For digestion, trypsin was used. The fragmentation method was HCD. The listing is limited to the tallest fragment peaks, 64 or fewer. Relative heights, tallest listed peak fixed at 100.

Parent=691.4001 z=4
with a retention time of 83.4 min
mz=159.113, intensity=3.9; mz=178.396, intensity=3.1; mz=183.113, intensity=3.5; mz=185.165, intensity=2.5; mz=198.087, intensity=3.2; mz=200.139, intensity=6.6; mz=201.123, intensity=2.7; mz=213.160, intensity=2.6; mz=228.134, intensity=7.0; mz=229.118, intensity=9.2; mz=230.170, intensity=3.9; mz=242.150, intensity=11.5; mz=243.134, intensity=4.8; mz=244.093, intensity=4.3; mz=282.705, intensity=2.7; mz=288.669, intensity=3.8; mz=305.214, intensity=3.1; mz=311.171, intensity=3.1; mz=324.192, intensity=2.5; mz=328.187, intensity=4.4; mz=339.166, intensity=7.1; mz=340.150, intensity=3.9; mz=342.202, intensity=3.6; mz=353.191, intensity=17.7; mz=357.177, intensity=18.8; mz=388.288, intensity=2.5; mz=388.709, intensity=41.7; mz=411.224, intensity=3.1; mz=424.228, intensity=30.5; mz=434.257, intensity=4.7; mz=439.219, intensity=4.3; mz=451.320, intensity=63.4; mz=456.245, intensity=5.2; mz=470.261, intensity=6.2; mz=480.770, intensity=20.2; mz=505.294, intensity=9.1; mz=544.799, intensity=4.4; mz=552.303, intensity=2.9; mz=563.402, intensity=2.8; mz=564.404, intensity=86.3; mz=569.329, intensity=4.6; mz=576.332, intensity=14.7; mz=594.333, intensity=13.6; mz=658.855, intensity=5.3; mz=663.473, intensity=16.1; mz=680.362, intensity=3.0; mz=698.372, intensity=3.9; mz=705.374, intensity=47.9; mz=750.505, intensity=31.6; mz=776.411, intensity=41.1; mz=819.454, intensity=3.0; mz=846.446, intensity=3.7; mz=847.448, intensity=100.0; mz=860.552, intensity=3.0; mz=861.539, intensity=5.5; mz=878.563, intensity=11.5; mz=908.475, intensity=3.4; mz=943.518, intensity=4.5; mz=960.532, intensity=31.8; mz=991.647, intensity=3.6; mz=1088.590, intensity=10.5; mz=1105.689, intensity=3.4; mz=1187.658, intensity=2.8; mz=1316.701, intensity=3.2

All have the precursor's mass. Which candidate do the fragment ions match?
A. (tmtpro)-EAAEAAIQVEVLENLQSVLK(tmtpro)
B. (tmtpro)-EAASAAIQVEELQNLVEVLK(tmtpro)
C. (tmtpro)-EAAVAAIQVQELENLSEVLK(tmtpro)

Choice A ((tmtpro)-EAAEAAIQVEVLENLQSVLK(tmtpro)). Matches among the b and y ions: 18 for A, 7 for B and 7 for C.

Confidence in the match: confident
Assigned peaks: int VL-CO (185.165) | int QV-CO (200.139) | int VE-CO (201.123) | int VL (213.160) | int QV (228.134) | int VE (229.118) | int IQ (242.150) | int LE (243.134) | int EN (244.093) | y2++ (282.705) | cleaved tag (305.214) | int EVL-H2O (324.192) | int VEV (328.187) | int QVE-H2O (339.166) | int EVL (342.202) | int QVE (357.177) | b1 (434.257) | y1 (451.320) | int QVEV (456.245) | int IQVE (470.261) | b2 (505.294) | y2 (564.404) | b3 (576.332) | y3 (663.473) | b4 (705.374) | y4 (750.505) | b5 (776.411) | a6 (819.454) | b6 (847.448) | y5-H2O (860.552) | y5-NH3 (861.539) | y5 (878.563) | b7 (960.532) | y6 (991.647) | b8 (1088.590) | y7 (1105.689) | b9 (1187.658) | b10 (1316.701)